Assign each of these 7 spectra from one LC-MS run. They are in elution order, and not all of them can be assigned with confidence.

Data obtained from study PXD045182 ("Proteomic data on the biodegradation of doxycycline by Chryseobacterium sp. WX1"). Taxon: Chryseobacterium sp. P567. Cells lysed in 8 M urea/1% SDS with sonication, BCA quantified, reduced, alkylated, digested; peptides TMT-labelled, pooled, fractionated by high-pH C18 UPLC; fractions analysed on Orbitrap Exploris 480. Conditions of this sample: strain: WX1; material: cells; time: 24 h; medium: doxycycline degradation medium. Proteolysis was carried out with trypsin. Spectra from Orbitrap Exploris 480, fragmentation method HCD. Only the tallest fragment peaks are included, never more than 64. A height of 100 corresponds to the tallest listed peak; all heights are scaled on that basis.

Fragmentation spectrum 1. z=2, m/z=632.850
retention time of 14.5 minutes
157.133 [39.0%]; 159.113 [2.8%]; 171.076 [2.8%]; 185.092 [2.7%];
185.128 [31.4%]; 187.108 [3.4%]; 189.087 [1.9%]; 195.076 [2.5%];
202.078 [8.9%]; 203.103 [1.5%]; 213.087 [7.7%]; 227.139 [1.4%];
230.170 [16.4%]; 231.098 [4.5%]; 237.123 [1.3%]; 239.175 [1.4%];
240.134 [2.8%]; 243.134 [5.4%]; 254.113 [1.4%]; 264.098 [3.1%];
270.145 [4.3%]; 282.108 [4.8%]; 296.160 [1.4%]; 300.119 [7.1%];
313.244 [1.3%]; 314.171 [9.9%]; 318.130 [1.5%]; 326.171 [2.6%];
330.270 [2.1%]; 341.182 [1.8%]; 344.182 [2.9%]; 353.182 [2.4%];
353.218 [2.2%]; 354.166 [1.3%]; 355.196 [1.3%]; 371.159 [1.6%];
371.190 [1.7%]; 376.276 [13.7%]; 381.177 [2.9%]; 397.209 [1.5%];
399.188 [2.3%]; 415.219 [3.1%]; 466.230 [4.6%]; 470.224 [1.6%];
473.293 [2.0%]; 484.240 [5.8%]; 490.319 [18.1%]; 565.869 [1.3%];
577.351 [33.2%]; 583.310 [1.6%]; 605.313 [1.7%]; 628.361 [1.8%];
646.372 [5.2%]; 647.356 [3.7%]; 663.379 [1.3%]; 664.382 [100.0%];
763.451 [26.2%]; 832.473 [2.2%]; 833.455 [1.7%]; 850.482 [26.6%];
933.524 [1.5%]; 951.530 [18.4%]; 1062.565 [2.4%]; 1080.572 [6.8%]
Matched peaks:
mz,ion
376.28,y1 +K(tmt)
490.32,y2 +N
577.35,y3 +S
664.38,y4 +S
763.45,y5 +V
850.48,y6 +S
951.53,y7 +T
1080.57,y8 +E
185.13,b2 +AL
314.17,b3 +E
415.22,b4 +T
473.29,y2-NH3
646.37,y4-H2O
647.36,y4-NH3
832.47,y6-H2O
833.46,y6-NH3
933.52,y7-H2O
1062.57,y8-H2O
296.16,b3-H2O
397.21,b4-H2O
484.24,b5-H2O
583.31,b6-H2O
157.13,a2
159.11,SV-CO internal
171.08,TS-H2O internal
187.11,SV internal
189.09,TS internal
203.10,ET-CO internal
213.09,ET-H2O internal
231.10,ET internal
243.13,LE internal
300.12,ETS-H2O internal
318.13,ETS internal
326.17,LET-H2O internal
344.18,LET internal
230.17,cleaved tag
Peptide call: ALETSVSSNK(tmt) (99%)
Precursor neutral mass: 1263.685 Da

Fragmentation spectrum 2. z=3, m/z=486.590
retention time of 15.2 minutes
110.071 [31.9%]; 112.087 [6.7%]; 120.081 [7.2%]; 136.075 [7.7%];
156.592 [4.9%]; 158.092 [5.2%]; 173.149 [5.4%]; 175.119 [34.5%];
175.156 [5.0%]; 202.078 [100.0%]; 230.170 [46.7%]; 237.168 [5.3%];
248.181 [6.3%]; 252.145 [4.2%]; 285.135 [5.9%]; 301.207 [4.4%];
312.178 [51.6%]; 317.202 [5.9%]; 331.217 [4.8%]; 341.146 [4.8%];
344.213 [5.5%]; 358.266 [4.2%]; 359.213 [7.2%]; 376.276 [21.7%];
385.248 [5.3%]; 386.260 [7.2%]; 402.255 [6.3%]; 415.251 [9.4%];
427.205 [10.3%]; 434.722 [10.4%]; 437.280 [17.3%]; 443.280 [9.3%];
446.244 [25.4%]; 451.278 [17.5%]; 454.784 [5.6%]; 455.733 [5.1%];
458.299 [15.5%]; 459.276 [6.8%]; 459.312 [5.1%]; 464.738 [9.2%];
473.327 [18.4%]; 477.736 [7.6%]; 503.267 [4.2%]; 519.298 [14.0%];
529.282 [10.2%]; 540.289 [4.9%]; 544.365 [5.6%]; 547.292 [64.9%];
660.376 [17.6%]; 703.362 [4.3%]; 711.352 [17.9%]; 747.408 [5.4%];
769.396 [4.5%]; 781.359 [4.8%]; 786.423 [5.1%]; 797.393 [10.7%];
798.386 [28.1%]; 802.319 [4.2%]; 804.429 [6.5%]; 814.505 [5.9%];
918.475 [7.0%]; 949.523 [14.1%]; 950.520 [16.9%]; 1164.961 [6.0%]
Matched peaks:
mz,ion
175.12,y1 +R
312.18,y2 +H
156.59,y2(2+)
427.21,y3 +N(deam)
540.29,y4 +I
711.35,y6 +GN
798.39,y7 +S
331.22,b1 +(tmt)-T
446.24,b2 +N(deam)
547.29,b3 +T
660.38,b4 +I
747.41,b5 +S
804.43,b6 +G
918.48,b7 +N
158.09,y1-NH3
781.36,y7-NH3
529.28,b3-H2O
786.42,b6-H2O
519.30,a3
110.07,immonium H
112.09,immonium R-NH3
230.17,cleaved tag
Peptide call: (tmt)-TN(deam)TISGNIN(deam)HR (99%)
Precursor neutral mass: 1456.748 Da

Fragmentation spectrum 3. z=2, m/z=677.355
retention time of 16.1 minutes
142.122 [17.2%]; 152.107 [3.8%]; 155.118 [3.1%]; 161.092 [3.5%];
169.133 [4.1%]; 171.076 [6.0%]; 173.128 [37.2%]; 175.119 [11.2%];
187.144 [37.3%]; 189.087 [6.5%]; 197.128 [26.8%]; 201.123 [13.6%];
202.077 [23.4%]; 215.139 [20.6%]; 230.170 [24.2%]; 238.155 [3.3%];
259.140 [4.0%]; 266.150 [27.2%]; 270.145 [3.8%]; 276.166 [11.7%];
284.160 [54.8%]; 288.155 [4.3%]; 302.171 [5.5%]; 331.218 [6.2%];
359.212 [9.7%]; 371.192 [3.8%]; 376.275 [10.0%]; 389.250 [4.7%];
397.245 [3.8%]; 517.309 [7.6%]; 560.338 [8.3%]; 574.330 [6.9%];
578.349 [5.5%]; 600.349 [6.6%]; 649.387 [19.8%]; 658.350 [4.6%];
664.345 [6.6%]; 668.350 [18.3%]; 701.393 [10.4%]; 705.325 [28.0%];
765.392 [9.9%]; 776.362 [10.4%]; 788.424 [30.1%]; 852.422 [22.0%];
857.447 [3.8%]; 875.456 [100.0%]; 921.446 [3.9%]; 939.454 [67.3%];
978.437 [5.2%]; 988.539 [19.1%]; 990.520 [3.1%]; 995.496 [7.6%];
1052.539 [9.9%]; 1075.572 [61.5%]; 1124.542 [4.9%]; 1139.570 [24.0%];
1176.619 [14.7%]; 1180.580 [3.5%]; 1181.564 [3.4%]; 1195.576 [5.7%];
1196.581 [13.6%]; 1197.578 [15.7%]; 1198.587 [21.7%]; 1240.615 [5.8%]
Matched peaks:
mz,ion
376.28,y1 +K(tmt)
578.35,y2 +W(ox)
649.39,y3 +A
995.50,y7
359.21,b1 +(tmt)-E
705.33,b5
776.36,b6 +A
978.44,b7 +W(ox)
560.34,y2-H2O
331.22,a1
668.35,precursor-H2O(2+)
230.17,cleaved tag
Peptide call: (tmt)-ESGSDAW(ox)K(tmt) (40%) / something unlisted (60%)
Precursor neutral mass: 1352.695 Da

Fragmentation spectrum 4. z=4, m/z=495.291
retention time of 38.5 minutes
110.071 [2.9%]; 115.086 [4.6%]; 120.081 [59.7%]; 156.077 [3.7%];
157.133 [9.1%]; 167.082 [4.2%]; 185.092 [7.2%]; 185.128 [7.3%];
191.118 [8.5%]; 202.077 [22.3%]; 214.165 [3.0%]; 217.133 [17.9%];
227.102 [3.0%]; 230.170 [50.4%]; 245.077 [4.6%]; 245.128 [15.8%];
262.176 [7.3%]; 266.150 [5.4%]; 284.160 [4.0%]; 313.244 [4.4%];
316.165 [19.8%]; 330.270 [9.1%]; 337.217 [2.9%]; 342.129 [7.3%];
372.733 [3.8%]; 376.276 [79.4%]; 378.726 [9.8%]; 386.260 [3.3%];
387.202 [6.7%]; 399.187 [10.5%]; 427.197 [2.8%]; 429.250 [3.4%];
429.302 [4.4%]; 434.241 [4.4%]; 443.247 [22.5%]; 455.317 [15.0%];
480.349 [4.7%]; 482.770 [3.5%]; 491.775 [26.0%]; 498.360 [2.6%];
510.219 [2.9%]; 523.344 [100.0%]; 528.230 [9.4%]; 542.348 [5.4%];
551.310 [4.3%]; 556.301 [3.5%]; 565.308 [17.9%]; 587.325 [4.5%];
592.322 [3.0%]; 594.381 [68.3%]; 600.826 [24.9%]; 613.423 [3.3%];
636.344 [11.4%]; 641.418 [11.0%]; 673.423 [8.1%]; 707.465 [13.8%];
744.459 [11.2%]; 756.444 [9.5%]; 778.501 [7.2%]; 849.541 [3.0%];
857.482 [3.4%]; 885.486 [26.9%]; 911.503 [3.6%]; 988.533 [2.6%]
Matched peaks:
mz,ion
376.28,y1 +K(tmt)
523.34,y2 +F
262.18,y2(2+)
594.38,y3 +A
707.47,y4 +L
778.50,y5 +A
849.54,y6 +A
455.32,b2 +K(tmt)P
542.35,b3 +S
641.42,b4 +V
756.44,b5 +D
378.73,b5(2+)
885.49,b6 +E
443.25,b6(2+)
491.78,b7(2+) +P
565.31,b8(2+) +F
600.83,b9(2+) +A
636.34,b10(2+) +A
434.24,b6-H2O(2+)
482.77,b7-H2O(2+)
556.30,b8-H2O(2+)
330.27,a1
613.42,a4
157.13,AL-CO internal
167.08,PS-H2O internal
185.09,PS internal
185.13,AL internal
217.13,PF-CO internal
227.10,EP internal
245.08,DE internal
245.13,PF internal
266.15,PSV-H2O internal
284.16,PSV internal
316.17,PFA internal
342.13,DEP internal
387.20,PFAA internal
399.19,PSVD internal
528.23,PSVDE internal
120.08,immonium F
230.17,cleaved tag
Peptide call: K(tmt)PSVDEPFAALAFK(tmt) (95%)
Precursor neutral mass: 1977.135 Da

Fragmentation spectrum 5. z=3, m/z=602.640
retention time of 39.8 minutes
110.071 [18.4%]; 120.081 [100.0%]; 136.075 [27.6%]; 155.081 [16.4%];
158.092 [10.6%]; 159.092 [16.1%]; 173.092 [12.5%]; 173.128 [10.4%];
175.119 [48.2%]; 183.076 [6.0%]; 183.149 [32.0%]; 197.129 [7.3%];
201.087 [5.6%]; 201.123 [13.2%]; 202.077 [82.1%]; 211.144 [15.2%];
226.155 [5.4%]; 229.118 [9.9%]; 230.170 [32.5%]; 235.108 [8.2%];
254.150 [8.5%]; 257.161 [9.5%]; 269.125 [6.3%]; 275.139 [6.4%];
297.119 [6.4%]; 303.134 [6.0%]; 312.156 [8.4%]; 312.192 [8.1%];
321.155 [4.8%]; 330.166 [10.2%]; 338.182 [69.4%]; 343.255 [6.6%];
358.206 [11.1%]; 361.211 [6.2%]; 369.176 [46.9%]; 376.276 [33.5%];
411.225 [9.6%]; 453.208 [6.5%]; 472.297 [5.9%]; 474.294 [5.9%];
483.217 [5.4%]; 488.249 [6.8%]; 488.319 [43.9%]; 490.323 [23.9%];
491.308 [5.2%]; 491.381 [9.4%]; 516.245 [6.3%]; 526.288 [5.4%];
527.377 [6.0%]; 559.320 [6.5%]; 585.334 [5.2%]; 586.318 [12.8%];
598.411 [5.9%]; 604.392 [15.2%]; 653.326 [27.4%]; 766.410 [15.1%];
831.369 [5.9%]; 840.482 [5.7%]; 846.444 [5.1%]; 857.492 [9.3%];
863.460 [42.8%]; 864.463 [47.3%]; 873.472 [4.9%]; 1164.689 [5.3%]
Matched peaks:
mz,ion
175.12,y1 +R
338.18,y2 +Y
453.21,y3 +D
653.33,y5 +TV
766.41,y6 +L
863.46,y7 +P
201.09,b2 +EA
158.09,y1-NH3
321.16,y2-NH3
183.08,b2-H2O
297.12,b3-H2O
173.09,a2
254.15,PGV internal
269.13,NPG internal
312.19,PLT internal
369.18,PGVD internal
516.25,PGVDF internal
526.29,PLTVD internal
120.08,immonium F
136.08,immonium Y
864.46,y7 isotope
Peptide call: EANPGVDFLPLTVDYR (90%)
Precursor neutral mass: 1804.898 Da

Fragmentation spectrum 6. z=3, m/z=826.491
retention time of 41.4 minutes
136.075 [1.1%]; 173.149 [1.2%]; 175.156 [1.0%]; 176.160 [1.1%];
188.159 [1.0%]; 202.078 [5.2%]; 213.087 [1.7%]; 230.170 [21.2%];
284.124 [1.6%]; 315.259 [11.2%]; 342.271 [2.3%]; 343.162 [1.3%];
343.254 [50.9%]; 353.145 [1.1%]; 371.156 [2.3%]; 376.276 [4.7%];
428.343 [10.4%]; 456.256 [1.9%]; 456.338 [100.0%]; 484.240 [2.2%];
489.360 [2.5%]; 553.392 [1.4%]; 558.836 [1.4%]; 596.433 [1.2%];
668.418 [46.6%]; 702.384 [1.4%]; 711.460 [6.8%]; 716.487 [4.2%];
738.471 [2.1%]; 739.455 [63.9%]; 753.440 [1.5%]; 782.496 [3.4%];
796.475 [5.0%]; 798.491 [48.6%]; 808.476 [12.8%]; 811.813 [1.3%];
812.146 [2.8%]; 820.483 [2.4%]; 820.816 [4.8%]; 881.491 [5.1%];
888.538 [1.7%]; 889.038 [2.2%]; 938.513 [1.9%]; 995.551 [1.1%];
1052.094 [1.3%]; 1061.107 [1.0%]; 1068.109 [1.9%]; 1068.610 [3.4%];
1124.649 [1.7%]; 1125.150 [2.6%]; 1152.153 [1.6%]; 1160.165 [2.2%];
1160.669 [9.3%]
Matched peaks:
mz,ion
376.28,y1 +K(tmt)
489.36,y2 +L
716.49,y4 +NI
888.54,y12(2+)
1068.11,y15(2+) +TEE
343.25,b1 +(tmt)-L
702.38,b4 +TEE
558.84,b6(2+) +GK(tmt)
881.49,b12(2+)
938.51,b13(2+) +N
315.26,a1
820.48,precursor-H2O(3+)
820.82,precursor-NH3(3+)
230.17,cleaved tag
889.04,y12(2+) isotope
1068.61,y15(2+) isotope
Peptide call: (tmt)-LTEEGK(tmt)PANIIDNILK(tmt) and a sodium ion in place of a proton (+21.982 Da), position not fixed by the fragments (40%) / something unlisted (60%)
Precursor neutral mass: 2476.451 Da

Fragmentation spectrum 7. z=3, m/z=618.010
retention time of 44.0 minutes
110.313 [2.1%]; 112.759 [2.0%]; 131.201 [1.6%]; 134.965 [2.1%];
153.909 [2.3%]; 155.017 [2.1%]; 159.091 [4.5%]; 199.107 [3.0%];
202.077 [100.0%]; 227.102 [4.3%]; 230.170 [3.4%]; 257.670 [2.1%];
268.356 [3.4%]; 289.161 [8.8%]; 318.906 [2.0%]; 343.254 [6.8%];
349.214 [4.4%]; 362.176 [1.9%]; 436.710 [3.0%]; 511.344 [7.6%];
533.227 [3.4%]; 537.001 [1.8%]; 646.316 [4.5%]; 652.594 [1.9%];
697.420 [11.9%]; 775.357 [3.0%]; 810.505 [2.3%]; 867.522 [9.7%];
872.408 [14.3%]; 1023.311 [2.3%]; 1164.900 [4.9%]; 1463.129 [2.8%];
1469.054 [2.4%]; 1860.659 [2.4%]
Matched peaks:
mz,ion
289.16,y2 +NR
533.23,y4 +EN(deam)
646.32,y5 +L
775.36,y6 +E
872.41,y7 +P
436.71,y7(2+)
343.25,b1 +(tmt)-I
511.34,b3 +PA
697.42,b4 +W
810.51,b5 +L
867.52,b6 +G
159.09,immonium W
230.17,cleaved tag
Peptide call: (tmt)-IPAWLGLPELEN(deam)NR (95%)
Precursor neutral mass: 1851.008 Da